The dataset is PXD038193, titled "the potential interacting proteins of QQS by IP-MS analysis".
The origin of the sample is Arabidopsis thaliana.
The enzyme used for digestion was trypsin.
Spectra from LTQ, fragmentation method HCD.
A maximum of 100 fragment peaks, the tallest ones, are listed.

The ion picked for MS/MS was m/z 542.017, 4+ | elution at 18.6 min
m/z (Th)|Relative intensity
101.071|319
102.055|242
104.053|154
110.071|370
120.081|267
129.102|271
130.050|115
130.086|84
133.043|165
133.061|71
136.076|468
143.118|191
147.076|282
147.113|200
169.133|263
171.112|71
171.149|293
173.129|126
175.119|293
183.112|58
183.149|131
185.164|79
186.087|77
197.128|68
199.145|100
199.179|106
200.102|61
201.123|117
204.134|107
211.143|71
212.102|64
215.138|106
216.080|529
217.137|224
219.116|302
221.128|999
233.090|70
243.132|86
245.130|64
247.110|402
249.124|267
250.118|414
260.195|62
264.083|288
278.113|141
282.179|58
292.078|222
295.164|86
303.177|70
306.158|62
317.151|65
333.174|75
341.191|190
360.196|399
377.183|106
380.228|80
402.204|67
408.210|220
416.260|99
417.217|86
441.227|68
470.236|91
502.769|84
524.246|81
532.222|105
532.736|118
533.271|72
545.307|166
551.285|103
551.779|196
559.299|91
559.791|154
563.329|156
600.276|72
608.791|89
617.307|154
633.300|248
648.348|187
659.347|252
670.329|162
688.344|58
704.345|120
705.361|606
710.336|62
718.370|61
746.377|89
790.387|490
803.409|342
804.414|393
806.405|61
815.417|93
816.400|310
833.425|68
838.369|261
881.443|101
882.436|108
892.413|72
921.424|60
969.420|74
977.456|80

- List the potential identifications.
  {"KPSLHPVMNNDEGLYEHGK": "99%"}

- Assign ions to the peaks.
  y1 +K 147.113
y2 +G 204.134
y3 +H 341.191
y4 +E 470.236
y5 +Y 633.300
y5²⁺ 317.151
y6 +L 746.377
y7 +G 803.409
y7²⁺ 402.204
y9²⁺ +DE 524.246
b5 563.329
b7²⁺ +PV 380.228
b9²⁺ +MN 502.769
b10²⁺ +N 559.791
b11²⁺ +D 617.307
b13²⁺ +EG 710.336
y1-H2O 129.102
y1-NH3 130.086
b10-NH3²⁺ 551.285
b11-NH3²⁺ 608.791
Imm-E 102.055
Imm-M 104.053
Imm-H 110.071
Imm-Y 136.076

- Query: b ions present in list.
  b5, b7, b9, b10, b11 and b13.

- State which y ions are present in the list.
  y1, y2, y3, y4, y5, y6, y7 and y9.

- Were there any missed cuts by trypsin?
  None present.